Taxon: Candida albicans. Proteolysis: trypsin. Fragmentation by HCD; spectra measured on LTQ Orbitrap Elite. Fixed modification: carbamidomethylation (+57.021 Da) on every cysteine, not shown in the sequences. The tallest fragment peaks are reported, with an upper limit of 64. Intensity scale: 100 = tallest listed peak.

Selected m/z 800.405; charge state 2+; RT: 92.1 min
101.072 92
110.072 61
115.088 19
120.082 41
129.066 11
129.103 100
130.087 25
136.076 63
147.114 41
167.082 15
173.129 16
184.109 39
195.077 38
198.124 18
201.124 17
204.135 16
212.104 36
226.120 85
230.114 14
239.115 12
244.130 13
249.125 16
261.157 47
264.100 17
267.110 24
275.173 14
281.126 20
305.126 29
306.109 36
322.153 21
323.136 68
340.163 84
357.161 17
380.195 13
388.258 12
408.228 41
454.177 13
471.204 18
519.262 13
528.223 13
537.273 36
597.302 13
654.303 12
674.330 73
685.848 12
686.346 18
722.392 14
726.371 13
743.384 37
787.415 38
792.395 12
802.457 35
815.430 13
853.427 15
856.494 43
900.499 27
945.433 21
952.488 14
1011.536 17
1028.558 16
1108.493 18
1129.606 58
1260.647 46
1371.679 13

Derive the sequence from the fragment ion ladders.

Taking the precursor at m/z 800.405 with its charge of 2+, we get a neutral mass of 1598.795 Da.

The y ladder begins at 19.018 (water plus a proton) and is read from the C-terminus:
y1 147.114: +128.096 = K
y2 261.157: +114.043 = N
y3 408.228: +147.071 = F
y4 537.273: +129.045 = E
y5 674.330: +137.057 = H
y6 787.415: +113.085 = L/I
y7 900.499: +113.084 = L/I
y8 1028.558: +128.059 = Q
y9 1129.606: +101.048 = T
y10 1260.647: +131.041 = M
Interval from the last y ion to the full peptide (MH+): 339.16 = a gap, left open

Beginning at a proton (1.007), read the b ions from the N-terminus:
b2 212.104: +211.097 = a gap that may be N + P (this step gives no order)
b3 340.163: +128.059 = Q
b4 471.204: +131.041 = M

Reading, N- to C-terminus: [gap 211.097]QMTQLLHEFNK (unresolved stretches are given as masses). Read L as L or I.

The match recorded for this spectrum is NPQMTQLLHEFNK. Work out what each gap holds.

NP accounts for the 211.097 gap (calc. 211.096).
Calculated mass 1598.788 Da; observed 1598.795 Da.

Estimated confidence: near certain
Peak labels: [(129.103, "y1-H2O"), (101.072, "Q immonium"), (226.120, "internal PQ"), (340.163, "b3"), (674.330, "y5"), (323.136, "b3-NH3"), (110.072, "H immonium"), (1129.606, "y9"), (261.157, "y2"), (1260.647, "y10"), (408.228, "y3"), (120.082, "F immonium"), (147.114, "y1"), (184.109, "a2"), (195.077, "b2-NH3"), (787.415, "y6"), (743.384, "y12 2+"), (212.104, "b2"), (537.273, "y4"), (900.499, "y7"), (130.087, "y1-NH3"), (267.110, "internal HE"), (322.153, "b3-H2O"), (198.124, "internal PQ-CO"), (686.346, "y11-NH3 2+"), (471.204, "b4"), (357.161, "internal PQM"), (1011.536, "y8-NH3"), (1028.558, "y8"), (230.114, "internal TQ"), (519.262, "y4-H2O"), (380.195, "internal LHE"), (454.177, "b4-NH3"), (528.223, "internal HEFN"), (1371.679, "y11-NH3"), (244.130, "y2-NH3"), (239.115, "internal HE-CO"), (685.848, "y11-H2O 2+")]